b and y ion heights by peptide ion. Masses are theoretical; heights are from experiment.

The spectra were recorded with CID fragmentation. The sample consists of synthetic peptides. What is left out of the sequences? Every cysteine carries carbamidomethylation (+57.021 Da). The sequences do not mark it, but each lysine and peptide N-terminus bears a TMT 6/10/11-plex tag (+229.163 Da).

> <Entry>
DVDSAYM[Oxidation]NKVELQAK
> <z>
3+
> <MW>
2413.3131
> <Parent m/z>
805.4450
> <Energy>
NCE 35
376.2757 / 20 [y1]
559.2925 / 80 [b3]
688.4555 / 40 [y4]
717.3616 / 20 [b5]
749.8842 / 20 [b9^2]
767.9550 / 40 [y9^2]
817.4981 / 40 [y5]
863.9398 / 40 [b11^2]
920.4818 / 20 [b12^2]
928.5212 / 100 [y12^2]
END

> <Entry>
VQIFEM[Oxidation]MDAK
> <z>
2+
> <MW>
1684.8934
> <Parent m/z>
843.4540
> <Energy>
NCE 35
329.2386 / 11 [b1]
447.3128 / 100 [y2]
457.2972 / 22 [b2]
570.3813 / 22 [b3]
717.4497 / 22 [b4]
1116.5267 / 11 [y7]
1239.5951 / 56 [b8]
1357.6693 / 11 [y9]
END

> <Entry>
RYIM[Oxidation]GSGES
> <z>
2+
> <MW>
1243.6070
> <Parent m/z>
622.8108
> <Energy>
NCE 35
386.2713 / 6 [b1]
405.2307 / 4 [b4^2]
433.7414 / 5 [b5^2]
436.1674 / 4 [y5]
477.2574 / 7 [b6^2]
505.7682 / 8 [b7^2]
549.3347 / 8 [b2]
570.2895 / 100 [b8^2]
583.2028 / 11 [y6]
662.4187 / 6 [b3]
696.2869 / 3 [y7]
809.4541 / 6 [b4]
859.3502 / 1 [y8]
953.5076 / 2 [b6]
1010.5291 / 2 [b7]
1139.5717 / 1 [b8]
END

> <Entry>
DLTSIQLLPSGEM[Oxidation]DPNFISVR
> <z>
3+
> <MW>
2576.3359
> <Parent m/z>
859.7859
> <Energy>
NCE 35
311.1896 / 1 [y5^2]
345.1971 / 1 [b1]
361.2194 / 18 [y3]
458.2812 / 2 [b2]
474.3035 / 9 [y4]
559.3289 / 6 [b3]
612.2899 / 2 [y10^2]
621.3719 / 6 [y5]
640.8006 / 4 [y11^2]
646.3609 / 9 [b4]
684.3167 / 1 [y12^2]
732.8430 / 100 [y13^2]
735.4148 / 3 [y6]
759.4450 / 12 [b5]
789.3851 / 6 [y14^2]
832.4676 / 22 [y7]
845.9271 / 11 [y15^2]
887.5035 / 29 [b6]
909.9564 / 3 [y16^2]
947.4945 / 10 [y8]
966.4984 / 1 [y17^2]
1000.5876 / 19 [b7]
1010.0144 / 2 [y18^2]
1060.5382 / 1 [y19^2]
1094.5299 / 8 [y9]
1113.6716 / 77 [b8]
1117.0803 / 3 [y20^2]
1210.7245 / 8 [b9]
1223.5725 / 2 [y10]
1280.5940 / 3 [y11]
1297.7565 / 1 [b10]
1367.6260 / 1 [y12]
1464.6787 / 33 [y13]
END